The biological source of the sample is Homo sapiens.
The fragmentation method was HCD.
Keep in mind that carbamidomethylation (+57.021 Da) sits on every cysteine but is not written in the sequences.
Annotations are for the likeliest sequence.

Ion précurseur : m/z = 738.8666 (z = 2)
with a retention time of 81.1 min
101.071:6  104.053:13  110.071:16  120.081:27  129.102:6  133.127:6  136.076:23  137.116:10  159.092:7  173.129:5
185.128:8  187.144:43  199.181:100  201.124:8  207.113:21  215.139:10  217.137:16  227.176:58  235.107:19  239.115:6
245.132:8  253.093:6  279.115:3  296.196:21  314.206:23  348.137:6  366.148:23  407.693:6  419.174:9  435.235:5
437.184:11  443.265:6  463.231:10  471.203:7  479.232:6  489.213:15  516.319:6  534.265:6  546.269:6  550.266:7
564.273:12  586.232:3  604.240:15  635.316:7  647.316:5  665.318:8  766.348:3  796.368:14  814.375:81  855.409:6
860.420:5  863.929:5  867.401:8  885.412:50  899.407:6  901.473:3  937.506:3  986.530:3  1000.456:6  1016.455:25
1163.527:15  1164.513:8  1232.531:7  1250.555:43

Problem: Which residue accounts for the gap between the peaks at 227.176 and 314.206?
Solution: Peak-to-peak difference 87.030; matches serine (S), residue mass 87.032.

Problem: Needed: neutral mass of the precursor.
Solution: With 1.00728 as the proton mass, (m/z − 1.00728) × 2 = 1475.719 Da.

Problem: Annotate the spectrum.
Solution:
489.213	y(4)
604.240	y(5)
814.375	y(7)
407.693	y(7)++
885.412	y(8)
1016.455	y(9)
1163.527	y(10)
1250.555	y(11)
227.176	b(2)
314.206	b(3)
471.203	y(4)-H2O
586.232	y(5)-H2O
796.368	y(7)-H2O
867.401	y(8)-H2O
296.196	b(3)-H2O
443.265	b(4)-H2O
199.181	a(2)
173.129	internal LS-CO
201.124	internal LS
207.113	internal SF-CO
235.107	internal SF
239.115	internal HT
253.093	internal DH
279.115	internal FM
348.137	internal SFM-H2O
366.148	internal SFM
437.184	internal SFMA
463.231	internal PIDH
479.232	internal LSFM
104.053	Imm-M
110.071	Imm-H
120.081	Imm-F

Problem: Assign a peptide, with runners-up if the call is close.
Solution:
1. LLSFMAPIDHTTM, near certain

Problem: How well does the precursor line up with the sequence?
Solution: Since the calculated m/z is 738.8649, the error works out to +2.3 ppm.

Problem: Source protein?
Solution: Protein AATF (AATF, Q9NY61), residues 523 to 535.

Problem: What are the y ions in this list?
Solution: y4, y5, y7, y8, y9, y10 and y11.

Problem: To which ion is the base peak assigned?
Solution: m/z 199.181 corresponds to a(2), i.e. the first 2 residues (LL), charge 1+, minus CO.